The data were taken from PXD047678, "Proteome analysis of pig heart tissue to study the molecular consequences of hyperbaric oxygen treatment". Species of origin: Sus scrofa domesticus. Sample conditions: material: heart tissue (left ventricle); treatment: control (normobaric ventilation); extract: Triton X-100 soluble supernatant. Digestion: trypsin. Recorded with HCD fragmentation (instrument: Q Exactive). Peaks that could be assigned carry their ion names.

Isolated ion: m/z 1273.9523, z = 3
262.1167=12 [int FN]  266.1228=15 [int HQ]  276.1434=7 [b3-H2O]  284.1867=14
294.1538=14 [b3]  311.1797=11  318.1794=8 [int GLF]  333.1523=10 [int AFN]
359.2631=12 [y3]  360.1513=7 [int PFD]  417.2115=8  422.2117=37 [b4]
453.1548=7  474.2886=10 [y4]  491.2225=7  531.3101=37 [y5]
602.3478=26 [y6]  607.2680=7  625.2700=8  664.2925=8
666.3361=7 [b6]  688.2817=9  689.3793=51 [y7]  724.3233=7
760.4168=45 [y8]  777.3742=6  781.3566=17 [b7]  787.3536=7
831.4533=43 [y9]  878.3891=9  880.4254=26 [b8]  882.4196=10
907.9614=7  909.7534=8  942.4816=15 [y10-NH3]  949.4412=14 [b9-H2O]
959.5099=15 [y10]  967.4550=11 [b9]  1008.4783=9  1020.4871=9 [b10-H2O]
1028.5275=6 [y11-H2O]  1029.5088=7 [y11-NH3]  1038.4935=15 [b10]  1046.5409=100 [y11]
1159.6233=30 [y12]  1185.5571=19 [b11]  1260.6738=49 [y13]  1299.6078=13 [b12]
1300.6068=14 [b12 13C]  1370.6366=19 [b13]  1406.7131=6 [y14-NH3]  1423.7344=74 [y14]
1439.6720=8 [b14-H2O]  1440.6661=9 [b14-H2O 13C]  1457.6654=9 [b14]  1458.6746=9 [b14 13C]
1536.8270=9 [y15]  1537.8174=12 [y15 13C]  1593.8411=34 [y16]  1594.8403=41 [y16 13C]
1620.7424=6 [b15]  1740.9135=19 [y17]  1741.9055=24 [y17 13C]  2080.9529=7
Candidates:
  GVHQPFDVSAFNASYSDSGLFGIYTISQAASAGDVIK 99%
Modifications: none
Monoisotopic mass: 3818.8428 Da
Precursor error: -2.0 ppm
Share of listed intensity explained: 87%
Backbone bonds with an ion: 27 of 36